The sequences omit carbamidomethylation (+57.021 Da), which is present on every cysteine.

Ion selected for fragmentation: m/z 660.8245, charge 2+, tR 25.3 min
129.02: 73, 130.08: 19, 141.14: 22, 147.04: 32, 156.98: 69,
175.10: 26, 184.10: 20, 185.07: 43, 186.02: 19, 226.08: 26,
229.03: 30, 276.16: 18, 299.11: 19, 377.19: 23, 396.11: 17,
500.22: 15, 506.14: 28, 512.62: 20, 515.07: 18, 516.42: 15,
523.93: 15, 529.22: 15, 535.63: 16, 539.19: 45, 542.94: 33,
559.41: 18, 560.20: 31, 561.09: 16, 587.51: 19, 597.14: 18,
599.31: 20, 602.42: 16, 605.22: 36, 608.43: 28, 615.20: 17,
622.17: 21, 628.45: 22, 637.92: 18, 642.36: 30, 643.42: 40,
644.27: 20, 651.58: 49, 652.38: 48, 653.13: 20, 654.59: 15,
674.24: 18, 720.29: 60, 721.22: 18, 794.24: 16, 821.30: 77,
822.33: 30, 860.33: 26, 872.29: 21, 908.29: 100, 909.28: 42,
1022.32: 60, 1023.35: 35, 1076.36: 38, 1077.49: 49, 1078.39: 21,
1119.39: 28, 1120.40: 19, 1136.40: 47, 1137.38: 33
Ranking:
- ALNNSTDVETTR (0.99)
PTMs: none
Monoisotopic mass: 1319.6317 Da
Precursor mass error: +2.1 ppm
Intensity explained: 46%
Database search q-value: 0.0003
Order not shown by the fragments: A1-L2
Labelled peaks: a2 or y1-18 156.98, y1 175.10, b2 185.07, y2 276.16, b3 299.11, y3 377.19, b4-17 396.11, b5 500.22, y4 506.14, y5 605.22, prec-18(2+) 651.58, y6 720.29, y6+i 721.22, y7 821.30, y7+i 822.33, y8 908.29, y8+i 909.28, y9 1022.32, y9+i 1023.35, y10-17 1119.39, y10-17+i 1120.40, y10 1136.40, y10+i 1137.38

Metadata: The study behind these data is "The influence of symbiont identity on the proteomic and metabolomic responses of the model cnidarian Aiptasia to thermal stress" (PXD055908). The sample was sourced from Exaiptasia diaphana. Conditions of this sample: material: host tissue fraction (symbionts removed). Digestion of the proteins employed trypsin. Data were collected with HCD fragmentation on Orbitrap Fusion Lumos. Fragment tolerance: 0.5 m/z.